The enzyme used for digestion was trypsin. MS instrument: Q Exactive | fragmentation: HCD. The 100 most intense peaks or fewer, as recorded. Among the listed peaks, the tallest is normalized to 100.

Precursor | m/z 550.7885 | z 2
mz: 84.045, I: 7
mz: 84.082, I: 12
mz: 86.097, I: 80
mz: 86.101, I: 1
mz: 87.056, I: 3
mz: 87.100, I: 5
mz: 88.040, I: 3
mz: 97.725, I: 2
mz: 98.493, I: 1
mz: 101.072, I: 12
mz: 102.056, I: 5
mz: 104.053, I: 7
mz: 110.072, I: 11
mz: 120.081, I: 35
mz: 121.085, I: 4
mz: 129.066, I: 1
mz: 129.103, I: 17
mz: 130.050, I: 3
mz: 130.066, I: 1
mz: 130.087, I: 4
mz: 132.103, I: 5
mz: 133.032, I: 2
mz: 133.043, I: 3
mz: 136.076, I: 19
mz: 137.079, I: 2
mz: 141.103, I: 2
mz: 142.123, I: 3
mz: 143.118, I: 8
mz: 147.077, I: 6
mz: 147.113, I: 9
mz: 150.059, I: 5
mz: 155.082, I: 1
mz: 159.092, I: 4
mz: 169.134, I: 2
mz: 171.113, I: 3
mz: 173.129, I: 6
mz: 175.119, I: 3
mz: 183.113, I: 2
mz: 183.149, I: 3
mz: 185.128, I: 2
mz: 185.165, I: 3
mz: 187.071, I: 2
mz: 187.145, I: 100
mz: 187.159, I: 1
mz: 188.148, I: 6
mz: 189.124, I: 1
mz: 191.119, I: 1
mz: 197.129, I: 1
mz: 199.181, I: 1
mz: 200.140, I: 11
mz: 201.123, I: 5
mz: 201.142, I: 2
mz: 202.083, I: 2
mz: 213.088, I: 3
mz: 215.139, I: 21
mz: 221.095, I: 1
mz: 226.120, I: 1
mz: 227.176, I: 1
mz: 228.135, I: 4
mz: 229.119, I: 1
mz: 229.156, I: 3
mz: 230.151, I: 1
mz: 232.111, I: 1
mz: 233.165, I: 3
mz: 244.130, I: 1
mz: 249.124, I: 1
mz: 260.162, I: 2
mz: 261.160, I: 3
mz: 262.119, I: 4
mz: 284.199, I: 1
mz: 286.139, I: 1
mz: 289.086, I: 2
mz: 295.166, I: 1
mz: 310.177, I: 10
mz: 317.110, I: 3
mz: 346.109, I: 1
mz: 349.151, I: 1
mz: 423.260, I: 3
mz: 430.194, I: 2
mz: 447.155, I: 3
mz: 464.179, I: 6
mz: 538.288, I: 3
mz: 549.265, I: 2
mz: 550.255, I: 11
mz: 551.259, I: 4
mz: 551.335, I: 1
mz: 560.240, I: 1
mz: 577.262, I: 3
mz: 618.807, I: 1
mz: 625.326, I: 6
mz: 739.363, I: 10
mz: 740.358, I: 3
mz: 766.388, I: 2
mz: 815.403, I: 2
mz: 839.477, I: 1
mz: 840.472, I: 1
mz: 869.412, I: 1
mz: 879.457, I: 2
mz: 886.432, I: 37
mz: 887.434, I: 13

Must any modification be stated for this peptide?
No.

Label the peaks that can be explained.
147.113 (y1) | 310.177 (y2) | 423.260 (y3) | 538.288 (y4) | 625.326 (y5) | 739.363 (y6) | 886.432 (y7) | 215.139 (b2) | 129.103 (y1-H2O) | 130.087 (y1-NH3) | 869.412 (y7-NH3) | 197.129 (b2-H2O) | 187.145 (a2) | 201.123 (int DI-CO) | 202.083 (int NS) | 229.119 (int DI) | 233.165 (int LF-CO) | 261.160 (int LF) | 262.119 (int FN) | 317.110 (int NSD) | 349.151 (int FNS) | 430.194 (int NSDI) | 464.179 (int FNSD) | 84.082 (imm. K-NH3) | 86.097 (imm. L/I) | 87.056 (imm. N) | 88.040 (imm. D) | 120.081 (imm. F) | 136.076 (imm. Y) | 87.100 (imm. L/I isotope) | 121.085 (imm. F isotope) | 137.079 (imm. Y isotope) | 188.148 (a2 isotope) | 887.434 (y7 isotope)

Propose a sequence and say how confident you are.
#1 TLFNSDIYK, confident

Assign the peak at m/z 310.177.
m/z 310.177: y2, the last 2 residues (YK), charge 1+.

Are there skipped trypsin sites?
It has none.